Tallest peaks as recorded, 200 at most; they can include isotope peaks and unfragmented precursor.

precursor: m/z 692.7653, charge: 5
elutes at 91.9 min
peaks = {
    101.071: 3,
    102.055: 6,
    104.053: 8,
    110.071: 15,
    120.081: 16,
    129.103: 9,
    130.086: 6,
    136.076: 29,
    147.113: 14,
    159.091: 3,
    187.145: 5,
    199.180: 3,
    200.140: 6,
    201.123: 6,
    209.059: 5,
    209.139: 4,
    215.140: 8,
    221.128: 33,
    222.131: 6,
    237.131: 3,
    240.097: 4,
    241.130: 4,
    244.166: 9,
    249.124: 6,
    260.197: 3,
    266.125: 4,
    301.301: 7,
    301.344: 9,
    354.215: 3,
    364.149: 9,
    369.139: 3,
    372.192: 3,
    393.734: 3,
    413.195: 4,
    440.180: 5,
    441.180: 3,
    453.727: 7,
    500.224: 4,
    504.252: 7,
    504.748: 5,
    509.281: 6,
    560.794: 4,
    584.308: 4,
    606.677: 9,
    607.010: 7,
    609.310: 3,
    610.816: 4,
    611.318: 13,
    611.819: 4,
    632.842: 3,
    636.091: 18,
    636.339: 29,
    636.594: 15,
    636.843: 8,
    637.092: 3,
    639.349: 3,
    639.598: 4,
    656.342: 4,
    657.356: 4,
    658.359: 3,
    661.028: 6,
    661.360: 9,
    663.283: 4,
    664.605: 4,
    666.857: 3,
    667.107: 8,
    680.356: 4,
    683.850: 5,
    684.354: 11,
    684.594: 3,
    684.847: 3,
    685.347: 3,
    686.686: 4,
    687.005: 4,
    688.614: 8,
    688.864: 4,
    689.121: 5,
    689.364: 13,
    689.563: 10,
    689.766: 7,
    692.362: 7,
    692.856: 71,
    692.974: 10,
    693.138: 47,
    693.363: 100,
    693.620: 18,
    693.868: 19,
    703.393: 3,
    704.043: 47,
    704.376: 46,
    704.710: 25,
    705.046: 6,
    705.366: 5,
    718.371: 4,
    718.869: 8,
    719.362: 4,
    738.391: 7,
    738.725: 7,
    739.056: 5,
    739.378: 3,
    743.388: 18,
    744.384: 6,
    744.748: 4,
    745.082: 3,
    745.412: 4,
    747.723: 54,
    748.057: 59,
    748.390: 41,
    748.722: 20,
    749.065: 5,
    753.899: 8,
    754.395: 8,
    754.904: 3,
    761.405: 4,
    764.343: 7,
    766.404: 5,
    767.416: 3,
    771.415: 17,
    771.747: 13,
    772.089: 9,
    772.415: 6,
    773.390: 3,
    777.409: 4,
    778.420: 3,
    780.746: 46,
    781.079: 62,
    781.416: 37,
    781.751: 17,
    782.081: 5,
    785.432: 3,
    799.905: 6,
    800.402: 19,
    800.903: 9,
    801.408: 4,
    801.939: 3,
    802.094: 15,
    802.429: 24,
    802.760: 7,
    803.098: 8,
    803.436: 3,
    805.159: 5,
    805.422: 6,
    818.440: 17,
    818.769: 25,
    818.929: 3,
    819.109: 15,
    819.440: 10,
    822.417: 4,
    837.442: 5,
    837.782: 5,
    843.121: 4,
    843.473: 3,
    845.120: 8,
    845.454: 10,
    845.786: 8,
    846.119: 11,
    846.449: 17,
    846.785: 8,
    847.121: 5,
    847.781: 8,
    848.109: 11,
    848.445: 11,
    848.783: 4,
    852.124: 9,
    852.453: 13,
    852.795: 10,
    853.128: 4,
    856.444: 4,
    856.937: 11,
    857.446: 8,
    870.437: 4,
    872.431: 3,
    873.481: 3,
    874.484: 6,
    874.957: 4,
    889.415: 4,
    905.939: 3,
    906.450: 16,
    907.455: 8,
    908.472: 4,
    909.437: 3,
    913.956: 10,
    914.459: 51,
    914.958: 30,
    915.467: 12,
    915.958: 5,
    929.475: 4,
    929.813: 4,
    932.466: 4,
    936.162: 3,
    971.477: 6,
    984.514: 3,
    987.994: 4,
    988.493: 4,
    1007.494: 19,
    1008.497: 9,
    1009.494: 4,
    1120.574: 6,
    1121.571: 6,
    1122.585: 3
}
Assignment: TRPLGSRDVLPNNRQLYEMVLTYSFHQPK
Estimated confidence: 0.90
PTMs: none
Error: +0.6 ppm
Explained intensity: 43%
Bond coverage: 11 of 28
Protein: Tripeptidyl-peptidase 2 (Tpp2, Q64514)
Protein positions: 804-832
Organism: Mus musculus
Order taken from the database: T1-L16, S24-F25, H26-Q27
Peak assignments:
Q immonium 101.07
E immonium 102.06
M immonium 104.05
H immonium 110.07
F immonium 120.08
y1-H2O 129.10
y1-NH3 130.09
Y immonium 136.08
y1 147.11
int. LT-CO 187.15
int. LT 215.14
b2-NH3 241.13
y2 244.17
int. HQ 266.13
y3-H2O 354.22
y6^2 372.19
int. FHQ 413.20
y7^2 453.73
int. SFHQ 500.22
y8^2 504.25
y4 509.28
y9^2 560.79
b16^3 606.68
b16^3 13C 607.01
b17^3 661.03
b17^3 13C 661.36
precursor-NH3^5 689.36
precursor-NH3^5 13C 689.56
precursor-NH3^5 13C2 689.77
b18^3 704.04
b18^3 13C 704.38
b18^3 13C2 704.71
b18^3 13C3 705.05
y6 743.39
b19^3 747.72
b19^3 13C 748.06
b19^3 13C2 748.39
b19^3 13C3 748.72
b20^3 780.75
b20^3 13C 781.08
b20^3 13C2 781.42
b20^3 13C3 781.75
b21^3 818.44
b21^3 13C 818.77
b21^3 13C2 819.11
b21^3 13C3 819.44
b22^3 852.12
b22^3 13C 852.45
b22^3 13C2 852.80
b22^3 13C3 853.13
y7-NH3 889.42
y7 906.45
y7 13C 907.46
b25^3 984.51
y8 1007.49
y8 13C 1008.50
y8 13C2 1009.49
y9 1120.57
y9 13C 1121.57

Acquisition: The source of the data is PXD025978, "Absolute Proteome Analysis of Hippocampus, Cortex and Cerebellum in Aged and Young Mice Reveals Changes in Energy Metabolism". Species sampled: Mus musculus. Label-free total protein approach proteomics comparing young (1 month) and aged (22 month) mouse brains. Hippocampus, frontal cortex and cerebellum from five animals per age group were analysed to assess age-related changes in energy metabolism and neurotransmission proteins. Digestion: trypsin. Spectra were recorded on Q Exactive HF using HCD fragmentation.